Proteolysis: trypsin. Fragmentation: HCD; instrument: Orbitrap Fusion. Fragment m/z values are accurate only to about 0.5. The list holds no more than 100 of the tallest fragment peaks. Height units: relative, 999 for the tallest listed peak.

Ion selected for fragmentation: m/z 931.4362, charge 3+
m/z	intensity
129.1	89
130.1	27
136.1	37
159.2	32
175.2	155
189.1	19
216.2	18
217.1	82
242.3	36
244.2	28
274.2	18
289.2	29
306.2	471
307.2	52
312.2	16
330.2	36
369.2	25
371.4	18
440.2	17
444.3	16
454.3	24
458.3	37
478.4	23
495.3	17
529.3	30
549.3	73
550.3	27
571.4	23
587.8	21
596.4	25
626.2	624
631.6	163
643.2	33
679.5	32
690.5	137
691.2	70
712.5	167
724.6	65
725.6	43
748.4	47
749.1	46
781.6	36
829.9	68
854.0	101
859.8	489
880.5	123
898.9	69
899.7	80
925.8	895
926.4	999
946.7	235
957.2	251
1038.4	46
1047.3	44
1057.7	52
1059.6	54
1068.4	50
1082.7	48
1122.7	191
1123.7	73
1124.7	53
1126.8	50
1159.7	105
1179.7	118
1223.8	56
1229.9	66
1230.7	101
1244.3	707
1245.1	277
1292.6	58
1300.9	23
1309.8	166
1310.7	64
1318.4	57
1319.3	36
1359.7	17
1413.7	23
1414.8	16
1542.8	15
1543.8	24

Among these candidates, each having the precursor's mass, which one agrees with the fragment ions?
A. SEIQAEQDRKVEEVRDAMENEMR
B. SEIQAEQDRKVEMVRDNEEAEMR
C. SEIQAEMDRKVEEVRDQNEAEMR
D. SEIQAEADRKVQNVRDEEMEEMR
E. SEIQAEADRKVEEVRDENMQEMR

A fits best. Matches (b and y ions) = 23 for A, 15 for B, 11 for C, 10 for D and 10 for E.

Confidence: 0.99
Labelled peaks: precursor-H2O+++ (925.8); b21++ (1244.3); y10++ (626.2); y21+++ (859.8); y2 (306.2); b16++ (957.2); y15++ (946.7); b19++ (1122.7); y17+++ (712.5); b22++ (1309.8); y15+++ (631.6); y1 (175.2); y11++ (690.5); y7 (880.5); b20++ (1179.7); b2 (217.1); b15++ (899.7); y4 (549.3); b4 (458.3); b3 (330.2); b5 (529.3); y2-NH3 (289.2); y4 isotope (550.3); b12 (1413.7); b12 isotope (1414.8); b13 (1542.8)